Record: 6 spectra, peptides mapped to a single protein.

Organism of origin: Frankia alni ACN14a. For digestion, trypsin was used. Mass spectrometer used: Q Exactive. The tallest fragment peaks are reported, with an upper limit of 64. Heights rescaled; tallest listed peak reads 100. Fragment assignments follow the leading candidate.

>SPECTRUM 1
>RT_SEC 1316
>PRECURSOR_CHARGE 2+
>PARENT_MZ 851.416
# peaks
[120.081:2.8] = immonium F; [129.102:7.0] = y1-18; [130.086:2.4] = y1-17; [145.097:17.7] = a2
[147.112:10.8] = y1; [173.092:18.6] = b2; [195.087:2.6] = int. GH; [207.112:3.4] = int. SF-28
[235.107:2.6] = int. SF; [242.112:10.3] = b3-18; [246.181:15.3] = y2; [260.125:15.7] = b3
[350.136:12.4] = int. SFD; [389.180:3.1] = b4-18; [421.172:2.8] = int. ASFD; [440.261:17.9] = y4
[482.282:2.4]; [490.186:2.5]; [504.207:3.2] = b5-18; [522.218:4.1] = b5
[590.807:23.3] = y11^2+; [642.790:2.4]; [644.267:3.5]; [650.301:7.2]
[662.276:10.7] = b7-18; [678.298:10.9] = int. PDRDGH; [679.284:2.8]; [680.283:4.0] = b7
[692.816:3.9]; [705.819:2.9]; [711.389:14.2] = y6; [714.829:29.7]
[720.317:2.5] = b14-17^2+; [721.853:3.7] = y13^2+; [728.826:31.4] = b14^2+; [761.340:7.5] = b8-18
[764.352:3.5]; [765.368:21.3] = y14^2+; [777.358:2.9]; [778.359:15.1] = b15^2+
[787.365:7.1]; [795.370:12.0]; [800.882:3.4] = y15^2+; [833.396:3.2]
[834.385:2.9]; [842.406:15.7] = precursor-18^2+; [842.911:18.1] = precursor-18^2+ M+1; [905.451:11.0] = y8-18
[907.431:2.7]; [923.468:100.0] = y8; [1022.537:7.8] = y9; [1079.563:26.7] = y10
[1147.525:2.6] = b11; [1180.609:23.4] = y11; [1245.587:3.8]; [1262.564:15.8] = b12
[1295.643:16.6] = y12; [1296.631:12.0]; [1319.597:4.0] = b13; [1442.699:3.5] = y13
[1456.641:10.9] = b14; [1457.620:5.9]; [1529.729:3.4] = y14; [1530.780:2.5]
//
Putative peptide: TASFDTGVPDRDGHVK
ID confidence: secure
Could also be: -

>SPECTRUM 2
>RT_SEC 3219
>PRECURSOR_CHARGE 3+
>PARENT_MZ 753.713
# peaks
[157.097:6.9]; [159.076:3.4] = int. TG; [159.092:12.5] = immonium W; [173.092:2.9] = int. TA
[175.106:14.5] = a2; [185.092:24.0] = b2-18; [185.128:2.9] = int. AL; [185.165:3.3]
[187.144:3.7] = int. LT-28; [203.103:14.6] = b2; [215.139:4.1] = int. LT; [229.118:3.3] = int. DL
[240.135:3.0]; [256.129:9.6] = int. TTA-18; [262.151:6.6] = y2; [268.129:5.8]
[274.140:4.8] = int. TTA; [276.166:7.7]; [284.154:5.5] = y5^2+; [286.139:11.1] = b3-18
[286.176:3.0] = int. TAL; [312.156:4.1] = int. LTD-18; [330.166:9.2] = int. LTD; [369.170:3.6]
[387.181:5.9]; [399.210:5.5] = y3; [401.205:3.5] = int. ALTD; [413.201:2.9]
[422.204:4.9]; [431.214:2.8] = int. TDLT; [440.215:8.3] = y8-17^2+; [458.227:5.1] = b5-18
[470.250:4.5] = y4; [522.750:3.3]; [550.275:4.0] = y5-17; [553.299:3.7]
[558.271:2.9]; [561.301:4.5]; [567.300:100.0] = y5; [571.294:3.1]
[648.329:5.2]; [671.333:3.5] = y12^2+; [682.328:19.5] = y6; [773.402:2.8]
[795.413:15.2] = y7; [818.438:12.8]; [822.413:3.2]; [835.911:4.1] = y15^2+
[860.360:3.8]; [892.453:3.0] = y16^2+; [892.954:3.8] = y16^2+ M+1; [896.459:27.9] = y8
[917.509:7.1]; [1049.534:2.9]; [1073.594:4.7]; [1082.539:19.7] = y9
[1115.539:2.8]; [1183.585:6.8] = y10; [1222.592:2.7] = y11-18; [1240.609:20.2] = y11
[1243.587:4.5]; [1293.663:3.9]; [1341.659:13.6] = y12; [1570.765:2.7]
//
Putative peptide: TTTTALTDLTGTWTIDPAHSR
ID confidence: secure
Could also be: -

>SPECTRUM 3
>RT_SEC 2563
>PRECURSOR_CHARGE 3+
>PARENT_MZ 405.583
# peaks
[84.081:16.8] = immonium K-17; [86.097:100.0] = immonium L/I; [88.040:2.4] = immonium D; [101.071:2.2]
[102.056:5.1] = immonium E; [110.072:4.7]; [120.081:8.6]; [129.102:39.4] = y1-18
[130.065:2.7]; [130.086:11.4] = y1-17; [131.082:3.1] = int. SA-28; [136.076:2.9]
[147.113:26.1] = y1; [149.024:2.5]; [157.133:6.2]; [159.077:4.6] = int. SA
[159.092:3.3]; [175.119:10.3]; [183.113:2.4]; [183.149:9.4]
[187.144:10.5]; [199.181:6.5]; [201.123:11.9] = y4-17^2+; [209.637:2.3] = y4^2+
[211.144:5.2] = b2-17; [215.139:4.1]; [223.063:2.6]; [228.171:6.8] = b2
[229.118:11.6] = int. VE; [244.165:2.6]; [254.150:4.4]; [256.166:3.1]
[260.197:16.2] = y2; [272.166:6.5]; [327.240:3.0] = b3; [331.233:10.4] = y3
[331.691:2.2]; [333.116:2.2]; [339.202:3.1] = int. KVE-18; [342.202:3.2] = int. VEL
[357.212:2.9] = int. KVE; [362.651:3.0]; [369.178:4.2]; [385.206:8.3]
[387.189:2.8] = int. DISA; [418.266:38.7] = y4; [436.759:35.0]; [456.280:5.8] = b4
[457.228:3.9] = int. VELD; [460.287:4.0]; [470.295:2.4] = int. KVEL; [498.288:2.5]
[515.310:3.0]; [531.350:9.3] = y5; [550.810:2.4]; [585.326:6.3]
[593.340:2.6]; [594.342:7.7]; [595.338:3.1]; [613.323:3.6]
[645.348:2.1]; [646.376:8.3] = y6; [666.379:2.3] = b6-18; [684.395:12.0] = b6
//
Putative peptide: VKVELDISAIK
ID confidence: secure
Could also be: -

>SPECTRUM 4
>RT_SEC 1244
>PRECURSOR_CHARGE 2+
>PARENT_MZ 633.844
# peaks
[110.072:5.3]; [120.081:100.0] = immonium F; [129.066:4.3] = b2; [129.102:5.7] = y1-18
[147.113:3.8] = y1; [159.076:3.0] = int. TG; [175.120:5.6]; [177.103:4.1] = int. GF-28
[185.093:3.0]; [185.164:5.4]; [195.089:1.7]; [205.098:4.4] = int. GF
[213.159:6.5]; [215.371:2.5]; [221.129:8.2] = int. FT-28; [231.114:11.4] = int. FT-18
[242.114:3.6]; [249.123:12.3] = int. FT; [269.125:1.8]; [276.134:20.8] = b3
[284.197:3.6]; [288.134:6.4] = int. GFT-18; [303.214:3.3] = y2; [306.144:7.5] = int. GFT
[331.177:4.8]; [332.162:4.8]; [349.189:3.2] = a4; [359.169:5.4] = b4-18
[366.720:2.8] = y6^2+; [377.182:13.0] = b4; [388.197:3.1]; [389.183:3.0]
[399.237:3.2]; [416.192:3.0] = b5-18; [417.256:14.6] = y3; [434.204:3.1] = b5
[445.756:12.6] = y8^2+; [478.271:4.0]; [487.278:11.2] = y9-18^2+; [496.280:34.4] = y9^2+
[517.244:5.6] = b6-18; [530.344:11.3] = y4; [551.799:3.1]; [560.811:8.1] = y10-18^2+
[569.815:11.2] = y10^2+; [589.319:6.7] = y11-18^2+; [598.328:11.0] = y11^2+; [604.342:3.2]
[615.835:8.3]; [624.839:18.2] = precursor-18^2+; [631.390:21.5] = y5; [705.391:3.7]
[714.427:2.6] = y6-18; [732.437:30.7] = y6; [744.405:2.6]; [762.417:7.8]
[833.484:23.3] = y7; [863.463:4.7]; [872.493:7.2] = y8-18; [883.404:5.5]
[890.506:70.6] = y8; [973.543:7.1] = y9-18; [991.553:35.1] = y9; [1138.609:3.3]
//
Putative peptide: AGFTGTTTLNRK
ID confidence: secure
Could also be: -

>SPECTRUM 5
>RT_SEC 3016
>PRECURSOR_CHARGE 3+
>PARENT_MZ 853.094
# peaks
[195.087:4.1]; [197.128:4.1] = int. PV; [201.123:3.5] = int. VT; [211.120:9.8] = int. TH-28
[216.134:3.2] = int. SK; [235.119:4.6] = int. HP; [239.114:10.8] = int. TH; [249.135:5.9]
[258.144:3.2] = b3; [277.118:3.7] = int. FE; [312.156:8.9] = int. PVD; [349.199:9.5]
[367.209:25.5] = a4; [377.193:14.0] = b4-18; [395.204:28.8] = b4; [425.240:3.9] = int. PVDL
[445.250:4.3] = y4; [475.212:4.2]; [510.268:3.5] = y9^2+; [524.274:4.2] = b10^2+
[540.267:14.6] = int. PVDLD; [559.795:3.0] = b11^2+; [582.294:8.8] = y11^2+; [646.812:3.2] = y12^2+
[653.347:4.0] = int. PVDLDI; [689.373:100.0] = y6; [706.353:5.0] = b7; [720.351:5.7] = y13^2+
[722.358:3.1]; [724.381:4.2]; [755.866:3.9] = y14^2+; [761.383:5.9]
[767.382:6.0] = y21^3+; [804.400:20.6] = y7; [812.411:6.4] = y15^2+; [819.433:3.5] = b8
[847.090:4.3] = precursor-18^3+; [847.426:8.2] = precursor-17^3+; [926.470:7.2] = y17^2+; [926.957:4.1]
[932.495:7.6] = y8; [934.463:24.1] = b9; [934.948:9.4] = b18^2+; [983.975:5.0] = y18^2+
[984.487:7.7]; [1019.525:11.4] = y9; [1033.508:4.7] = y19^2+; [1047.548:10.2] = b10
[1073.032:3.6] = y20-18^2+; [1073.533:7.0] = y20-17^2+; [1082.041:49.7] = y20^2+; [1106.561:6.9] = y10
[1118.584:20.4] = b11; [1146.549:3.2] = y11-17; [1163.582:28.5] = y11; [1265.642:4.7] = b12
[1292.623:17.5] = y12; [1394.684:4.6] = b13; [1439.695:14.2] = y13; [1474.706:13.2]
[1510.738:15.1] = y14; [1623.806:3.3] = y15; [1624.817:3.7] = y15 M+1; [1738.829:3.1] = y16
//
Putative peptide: GVTHPVDLDIAFEGSSKDPFGNVR
ID confidence: secure
Could also be: -

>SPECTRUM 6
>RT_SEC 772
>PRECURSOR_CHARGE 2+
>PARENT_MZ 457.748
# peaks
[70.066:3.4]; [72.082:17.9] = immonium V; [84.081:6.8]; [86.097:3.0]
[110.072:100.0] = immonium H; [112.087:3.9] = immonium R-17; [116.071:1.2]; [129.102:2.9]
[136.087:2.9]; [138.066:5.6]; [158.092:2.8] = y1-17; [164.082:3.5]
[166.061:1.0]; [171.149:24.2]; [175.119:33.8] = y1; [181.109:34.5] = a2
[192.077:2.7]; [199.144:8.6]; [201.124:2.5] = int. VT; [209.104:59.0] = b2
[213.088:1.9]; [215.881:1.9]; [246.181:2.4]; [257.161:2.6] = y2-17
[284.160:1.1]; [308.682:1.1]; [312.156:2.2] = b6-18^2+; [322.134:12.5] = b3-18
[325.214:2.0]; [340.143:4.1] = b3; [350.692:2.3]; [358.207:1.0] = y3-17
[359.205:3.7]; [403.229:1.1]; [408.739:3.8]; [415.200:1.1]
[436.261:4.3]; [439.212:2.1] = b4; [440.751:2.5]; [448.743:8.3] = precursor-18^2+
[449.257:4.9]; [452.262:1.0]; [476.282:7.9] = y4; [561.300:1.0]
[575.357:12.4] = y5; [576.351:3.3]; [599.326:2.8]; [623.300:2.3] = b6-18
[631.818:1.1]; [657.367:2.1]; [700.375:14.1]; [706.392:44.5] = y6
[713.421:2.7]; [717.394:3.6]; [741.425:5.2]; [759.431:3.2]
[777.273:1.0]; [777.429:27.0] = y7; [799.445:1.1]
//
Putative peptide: HAMVTTVR
ID confidence: secure
Could also be: -

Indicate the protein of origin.
Lipid/polyisoprenoid-binding YceI-like domain-containing protein (FRAAL1996, Q0RP88).

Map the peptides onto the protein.
TTTTALTDLTGTWTIDPAHSR (2-22), HAMVTTVR (29-36), TASFDTGVPDRDGHVK (64-79), GVTHPVDLDIAFEGSSKDPFGNVR (118-141), AGFTGTTTLNRK (142-153), VKVELDISAIK (174-184).

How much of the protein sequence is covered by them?
They cover 49% of the protein, 92 of its 186 residues.